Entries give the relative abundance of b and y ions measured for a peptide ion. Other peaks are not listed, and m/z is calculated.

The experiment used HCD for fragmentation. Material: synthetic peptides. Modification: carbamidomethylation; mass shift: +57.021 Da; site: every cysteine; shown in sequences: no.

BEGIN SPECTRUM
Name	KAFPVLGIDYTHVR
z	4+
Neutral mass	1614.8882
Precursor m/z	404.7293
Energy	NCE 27
m/z;relative abundance;assignment
175.119;13;y(1)+
200.139;1;b(2)+
206.127;2;y(3)++
222.634;4;b(4)++
256.651;5;y(4)++
272.168;2;b(5)++
274.187;13;y(2)+
301.828;1;y(7)+++
328.710;1;b(6)++
338.182;14;y(5)++
347.208;41;b(3)+
358.529;3;y(9)+++
395.696;45;y(6)++
411.246;23;y(3)+
423.903;1;y(11)+++
444.261;72;b(4)+
452.238;21;y(7)++
480.749;74;y(8)++
512.294;43;y(4)+
537.291;32;y(9)++
543.329;95;b(5)+
656.413;2;b(6)+
675.357;42;y(5)+
713.434;3;b(7)+
790.384;100;y(6)+
903.468;4;y(7)+
960.490;15;y(8)+
END SPECTRUM

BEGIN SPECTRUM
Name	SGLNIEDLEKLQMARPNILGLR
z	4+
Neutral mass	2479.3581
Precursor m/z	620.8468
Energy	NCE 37
m/z;relative abundance;assignment
145.061;9;b(2)+
175.119;42;y(1)+
258.145;20;b(3)+
372.188;19;b(4)+
503.973;13;y(13)+++
505.317;24;y(9)++
570.837;37;y(10)++
584.682;23;y(15)+++
623.024;22;y(16)+++
634.866;82;y(11)++
666.038;45;y(17)+++
691.408;100;y(12)++
703.733;11;y(18)+++
741.747;10;y(19)+++
755.456;97;y(13)++
782.488;22;y(7)+
819.977;53;y(14)++
876.519;55;y(15)++
934.033;77;y(16)++
998.554;84;y(17)++
END SPECTRUM

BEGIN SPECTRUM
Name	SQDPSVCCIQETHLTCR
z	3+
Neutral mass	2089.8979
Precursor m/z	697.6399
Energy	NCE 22
m/z;relative abundance;assignment
216.098;21;b(2)+
331.125;21;b(3)+
428.178;1;b(4)+
436.197;1;y(3)+
522.748;1;y(8)++
549.281;1;y(4)+
614.278;2;b(6)+
659.306;3;y(10)++
739.321;16;y(11)++
788.855;5;y(12)++
832.371;8;y(13)++
880.897;100;y(14)++
916.431;2;y(7)+
938.411;72;y(15)++
1044.489;1;y(8)+
END SPECTRUM

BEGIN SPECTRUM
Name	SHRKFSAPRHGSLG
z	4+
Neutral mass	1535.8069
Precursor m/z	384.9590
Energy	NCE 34
m/z;relative abundance;assignment
189.123;15;y(2)+
191.103;6;b(3)++
225.098;37;b(2)+
255.151;16;b(4)++
328.685;31;b(5)++
356.533;8;b(9)+++
372.201;19;b(6)++
381.199;7;b(3)+
402.220;42;b(10)+++
407.720;34;b(7)++
421.227;100;b(11)+++
441.233;34;y(9)++
450.238;56;b(12)+++
509.294;18;b(4)+
534.297;49;b(9)++
631.337;32;b(11)++
674.853;14;b(12)++
814.432;9;b(7)+
END SPECTRUM

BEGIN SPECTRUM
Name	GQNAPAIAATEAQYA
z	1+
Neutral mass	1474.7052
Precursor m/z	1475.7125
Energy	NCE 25
m/z;relative abundance;assignment
371.167;4;b(4)+
381.177;2;y(3)+
539.257;3;b(6)+
652.341;34;b(7)+
682.304;3;y(6)+
723.378;42;b(8)+
753.341;8;y(7)+
794.416;41;b(9)+
824.378;34;y(8)+
895.463;30;b(10)+
937.463;12;y(9)+
1024.506;48;b(11)+
1095.543;61;b(12)+
1105.552;85;y(11)+
1176.589;17;y(12)+
1223.601;94;b(13)+
1290.632;12;y(13)+
1386.665;100;b(14)+
END SPECTRUM

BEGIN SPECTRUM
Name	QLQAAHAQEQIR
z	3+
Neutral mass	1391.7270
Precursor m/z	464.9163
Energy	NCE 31
m/z;relative abundance;assignment
175.119;34;y(1)+
242.150;13;b(2)+
288.203;8;y(2)+
416.262;12;y(3)+
441.233;72;y(7)++
476.752;42;y(8)++
512.270;100;y(9)++
545.304;31;y(4)+
576.299;32;y(10)++
673.363;55;y(5)+
744.400;87;y(6)+
881.459;10;y(7)+
952.496;6;y(8)+
END SPECTRUM

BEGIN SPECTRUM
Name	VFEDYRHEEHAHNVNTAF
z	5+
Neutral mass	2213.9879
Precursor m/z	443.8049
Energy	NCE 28
m/z;relative abundance;assignment
166.086;100;y(1)+
237.123;2;y(2)+
247.144;20;b(2)+
376.187;1;b(3)+
448.199;1;b(10)+++
491.214;7;b(4)+
517.564;5;b(12)+++
538.743;3;b(8)++
551.282;1;y(5)+
555.578;50;b(13)+++
588.601;11;b(14)+++
603.265;4;b(9)++
626.615;13;b(15)+++
660.298;3;b(16)+++
671.794;5;b(10)++
707.313;4;b(11)++
775.842;9;b(12)++
810.378;2;b(6)+
832.864;27;b(13)++
882.398;8;b(14)++
939.419;7;b(15)++
1205.522;1;b(9)+
1342.581;1;b(10)+
1413.618;1;b(11)+
END SPECTRUM

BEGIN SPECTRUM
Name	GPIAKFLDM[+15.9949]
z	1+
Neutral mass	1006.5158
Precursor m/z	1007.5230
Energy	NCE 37
m/z;relative abundance;assignment
155.081;100;b(2)+
166.053;18;y(1)+
268.166;84;b(3)+
281.080;21;y(2)+
339.203;56;b(4)+
394.164;5;y(3)+
467.298;11;b(5)+
541.233;4;y(4)+
614.366;43;b(6)+
669.328;7;y(5)+
727.450;10;b(7)+
740.365;5;y(6)+
END SPECTRUM

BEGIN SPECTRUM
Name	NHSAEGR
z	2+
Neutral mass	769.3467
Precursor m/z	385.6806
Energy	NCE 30
m/z;relative abundance;assignment
175.119;13;y(1)+
232.140;25;y(2)+
252.109;38;b(2)+
328.659;29;y(6)++
339.141;4;b(3)+
361.183;5;y(3)+
432.220;25;y(4)+
519.252;100;y(5)+
656.311;3;y(6)+
END SPECTRUM